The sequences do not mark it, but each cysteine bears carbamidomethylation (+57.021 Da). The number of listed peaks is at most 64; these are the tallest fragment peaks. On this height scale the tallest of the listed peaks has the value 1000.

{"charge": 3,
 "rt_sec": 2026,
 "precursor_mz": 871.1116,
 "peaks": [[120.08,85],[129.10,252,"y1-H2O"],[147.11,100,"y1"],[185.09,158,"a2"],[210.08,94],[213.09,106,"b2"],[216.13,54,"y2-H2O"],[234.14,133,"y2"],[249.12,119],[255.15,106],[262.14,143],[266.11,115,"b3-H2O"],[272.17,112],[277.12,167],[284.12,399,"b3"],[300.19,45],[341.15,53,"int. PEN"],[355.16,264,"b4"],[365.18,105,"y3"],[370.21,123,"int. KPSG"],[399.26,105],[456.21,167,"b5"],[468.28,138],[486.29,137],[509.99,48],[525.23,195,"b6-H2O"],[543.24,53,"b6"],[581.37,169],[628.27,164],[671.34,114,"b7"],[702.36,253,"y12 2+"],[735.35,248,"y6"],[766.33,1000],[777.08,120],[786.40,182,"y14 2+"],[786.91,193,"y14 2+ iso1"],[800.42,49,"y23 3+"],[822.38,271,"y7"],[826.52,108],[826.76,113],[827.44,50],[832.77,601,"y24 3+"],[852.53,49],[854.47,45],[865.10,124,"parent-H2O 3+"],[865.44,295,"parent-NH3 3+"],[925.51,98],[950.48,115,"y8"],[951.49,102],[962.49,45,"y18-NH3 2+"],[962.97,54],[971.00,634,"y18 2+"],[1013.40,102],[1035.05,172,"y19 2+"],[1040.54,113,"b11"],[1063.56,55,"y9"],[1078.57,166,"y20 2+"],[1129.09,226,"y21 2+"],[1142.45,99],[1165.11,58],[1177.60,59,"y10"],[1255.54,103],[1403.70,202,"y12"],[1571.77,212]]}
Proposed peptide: DPAATSKPSGKPAPENLKSPSWMSK (confident, 99%)
Modified residues: none | Monoisotopic mass: 2610.3112 Da | Bonds covered: 17 of 24 | Taxon: Homo sapiens | Observed mass: 2610.313 Da

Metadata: The sample under study is from Homo sapiens. The enzyme used for digestion was trypsin. For these spectra the fragmentation method was HCD.